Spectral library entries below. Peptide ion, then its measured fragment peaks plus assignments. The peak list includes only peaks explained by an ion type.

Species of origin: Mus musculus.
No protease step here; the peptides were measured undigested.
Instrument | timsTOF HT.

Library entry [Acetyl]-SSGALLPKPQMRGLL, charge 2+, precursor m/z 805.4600
    256.093/47 b3-H2O
    274.102/44 b3
    327.133/43 b4-H2O
    329.181/59 internal SGAL
    345.143/832 b4
    458.228/868 b5
    471.783/73 y8++
    520.306/77 y9++
    571.307/44 b6
    576.848/138 y10++
    633.391/135 y11++
    654.855/54 b12++
    697.425/121 y13++
    739.910/97 b14++
    740.413/169 b14++ 13C
    796.464/51 b8
    796.955/60 parent-NH3++
    797.462/82 parent-NH3++ 13C
    814.466/460 y7
    942.558/103 y8
    1022.577/54 y9-NH3
    1039.608/999 y9
    1152.697/65 y10
Estimated probability: 99%